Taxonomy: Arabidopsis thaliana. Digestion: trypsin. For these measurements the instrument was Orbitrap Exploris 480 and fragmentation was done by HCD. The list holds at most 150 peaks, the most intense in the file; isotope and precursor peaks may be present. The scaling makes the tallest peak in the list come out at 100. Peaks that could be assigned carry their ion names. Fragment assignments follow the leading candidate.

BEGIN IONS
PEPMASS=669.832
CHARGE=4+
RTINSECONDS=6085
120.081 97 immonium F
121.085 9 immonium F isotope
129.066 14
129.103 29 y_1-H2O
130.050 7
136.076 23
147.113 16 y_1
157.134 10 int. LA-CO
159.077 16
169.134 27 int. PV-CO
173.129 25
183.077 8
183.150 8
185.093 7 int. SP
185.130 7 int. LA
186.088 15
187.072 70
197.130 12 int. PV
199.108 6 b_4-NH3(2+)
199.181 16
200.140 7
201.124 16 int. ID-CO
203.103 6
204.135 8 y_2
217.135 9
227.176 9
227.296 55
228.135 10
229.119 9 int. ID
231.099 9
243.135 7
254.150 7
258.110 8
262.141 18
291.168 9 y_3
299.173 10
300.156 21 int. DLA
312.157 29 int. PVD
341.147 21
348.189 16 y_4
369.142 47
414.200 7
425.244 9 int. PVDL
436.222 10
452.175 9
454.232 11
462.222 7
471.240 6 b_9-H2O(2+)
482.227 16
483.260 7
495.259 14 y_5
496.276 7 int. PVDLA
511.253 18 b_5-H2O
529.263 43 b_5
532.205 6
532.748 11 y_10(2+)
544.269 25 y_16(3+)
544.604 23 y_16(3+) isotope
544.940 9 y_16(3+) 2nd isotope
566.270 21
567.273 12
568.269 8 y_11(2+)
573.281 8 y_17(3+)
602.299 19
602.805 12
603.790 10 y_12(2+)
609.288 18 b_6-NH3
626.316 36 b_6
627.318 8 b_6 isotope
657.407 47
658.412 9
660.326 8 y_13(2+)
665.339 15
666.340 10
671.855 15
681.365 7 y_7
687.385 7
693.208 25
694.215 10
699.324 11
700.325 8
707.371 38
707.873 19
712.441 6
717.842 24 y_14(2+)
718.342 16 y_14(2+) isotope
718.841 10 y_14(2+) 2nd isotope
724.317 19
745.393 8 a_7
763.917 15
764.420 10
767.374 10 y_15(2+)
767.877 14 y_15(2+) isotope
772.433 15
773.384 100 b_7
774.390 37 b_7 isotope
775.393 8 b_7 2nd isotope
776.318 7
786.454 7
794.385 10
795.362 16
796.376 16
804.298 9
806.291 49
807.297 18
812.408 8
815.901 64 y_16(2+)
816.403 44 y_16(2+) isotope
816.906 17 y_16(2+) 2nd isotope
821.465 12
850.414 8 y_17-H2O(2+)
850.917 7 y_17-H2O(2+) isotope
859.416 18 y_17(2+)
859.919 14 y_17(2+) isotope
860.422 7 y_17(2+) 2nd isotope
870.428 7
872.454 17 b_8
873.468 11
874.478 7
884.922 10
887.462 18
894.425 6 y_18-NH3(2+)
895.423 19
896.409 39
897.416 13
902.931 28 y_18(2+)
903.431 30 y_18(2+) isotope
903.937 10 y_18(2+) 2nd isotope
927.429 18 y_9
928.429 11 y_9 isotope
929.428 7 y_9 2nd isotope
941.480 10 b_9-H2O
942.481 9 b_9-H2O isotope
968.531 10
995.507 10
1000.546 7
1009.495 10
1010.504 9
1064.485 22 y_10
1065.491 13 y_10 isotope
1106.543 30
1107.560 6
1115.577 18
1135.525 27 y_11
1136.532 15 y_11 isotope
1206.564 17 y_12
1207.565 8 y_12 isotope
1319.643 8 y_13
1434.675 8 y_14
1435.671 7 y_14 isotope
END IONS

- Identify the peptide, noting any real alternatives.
  KIDGDPFVSSPVDLAAHMDSVFGSGK
Estimated confidence: 0.99
Runners-up: none found

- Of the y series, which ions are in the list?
  y1, y2, y3, y4, y5, y7, y9, y10, y11, y12, y13, y14, y15, y16, y17 and y18.

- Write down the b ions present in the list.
  b5, b6, b7 and b8.